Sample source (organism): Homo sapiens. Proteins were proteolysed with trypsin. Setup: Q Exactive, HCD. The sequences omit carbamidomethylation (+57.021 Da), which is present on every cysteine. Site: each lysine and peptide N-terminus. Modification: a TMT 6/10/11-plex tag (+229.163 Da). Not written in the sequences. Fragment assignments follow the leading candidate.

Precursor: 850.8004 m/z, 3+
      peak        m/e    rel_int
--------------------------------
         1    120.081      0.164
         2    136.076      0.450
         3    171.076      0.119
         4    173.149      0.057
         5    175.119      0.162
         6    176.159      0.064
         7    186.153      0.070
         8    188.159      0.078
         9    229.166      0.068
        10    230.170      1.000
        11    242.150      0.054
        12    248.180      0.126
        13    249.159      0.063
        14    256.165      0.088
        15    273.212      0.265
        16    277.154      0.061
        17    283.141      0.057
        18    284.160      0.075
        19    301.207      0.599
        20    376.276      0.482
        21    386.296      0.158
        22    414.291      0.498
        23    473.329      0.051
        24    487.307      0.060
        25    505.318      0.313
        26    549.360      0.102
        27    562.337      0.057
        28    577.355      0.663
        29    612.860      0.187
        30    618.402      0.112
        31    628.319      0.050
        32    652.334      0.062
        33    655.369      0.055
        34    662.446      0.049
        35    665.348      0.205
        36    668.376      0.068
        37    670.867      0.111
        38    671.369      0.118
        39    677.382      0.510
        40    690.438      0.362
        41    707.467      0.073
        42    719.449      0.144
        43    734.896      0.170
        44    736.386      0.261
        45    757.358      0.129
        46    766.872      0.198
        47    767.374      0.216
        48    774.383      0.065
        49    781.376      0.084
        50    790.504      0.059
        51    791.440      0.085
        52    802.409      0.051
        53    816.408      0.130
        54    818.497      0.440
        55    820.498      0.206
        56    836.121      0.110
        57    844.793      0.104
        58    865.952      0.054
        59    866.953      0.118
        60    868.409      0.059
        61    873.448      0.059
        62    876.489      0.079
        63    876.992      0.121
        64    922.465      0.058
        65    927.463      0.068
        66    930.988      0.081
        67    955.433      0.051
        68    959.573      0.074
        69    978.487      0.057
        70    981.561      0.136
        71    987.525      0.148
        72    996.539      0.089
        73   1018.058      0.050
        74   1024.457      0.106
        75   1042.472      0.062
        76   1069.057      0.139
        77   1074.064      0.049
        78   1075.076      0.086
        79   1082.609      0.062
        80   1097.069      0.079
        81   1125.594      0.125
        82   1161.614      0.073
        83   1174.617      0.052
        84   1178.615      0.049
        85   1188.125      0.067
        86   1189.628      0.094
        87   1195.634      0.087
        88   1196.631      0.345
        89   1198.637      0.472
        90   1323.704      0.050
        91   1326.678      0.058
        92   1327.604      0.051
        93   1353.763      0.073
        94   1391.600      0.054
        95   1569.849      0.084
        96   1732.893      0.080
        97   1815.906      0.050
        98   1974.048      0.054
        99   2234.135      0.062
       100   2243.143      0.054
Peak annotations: 120.081 -> immonium F, 136.076 -> immonium Y, 230.170 -> intact tag, 242.150 -> int LQ, 249.159 -> int LY-CO, 273.212 -> a1, 277.154 -> int LY, 301.207 -> b1, 376.276 -> y1, 386.296 -> a2, 414.291 -> b2, 487.307 -> y2-H2O, 505.318 -> y2, 549.360 -> a3, 562.337 -> y7^2, 577.355 -> b3, 612.860 -> y8^2, 618.402 -> y3, 662.446 -> a4, 668.376 -> y9-H2O^2, 677.382 -> y9^2, 690.438 -> b4, 719.449 -> y4, 734.896 -> y10^2, 790.504 -> a5, 818.497 -> b5, 820.498 -> y5, 844.793 -> p-H2O^3, 865.952 -> b12^2, 866.953 -> y12^2, 922.465 -> y13-NH3^2, 930.988 -> y13^2, 959.573 -> y6-NH3, 981.561 -> b6, 987.525 -> y14^2, 1069.057 -> y15^2, 1082.609 -> b7, 1125.594 -> y16^2, 1326.678 -> b9, 1353.763 -> y9, 1732.893 -> y12, 1974.048 -> y14
Putative peptide: ALYLQYTDETFRTTIEK
Confidence: 0.99
Theoretical neutral mass: 2549.3783 Da; Error: +0.4 ppm; Intensity explained: 60%; Cleavages seen: 15 of 16; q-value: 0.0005; Organism: Homo sapiens; Neutral mass: 2549.379 Da; Residues whose order the peaks leave open: F11-R12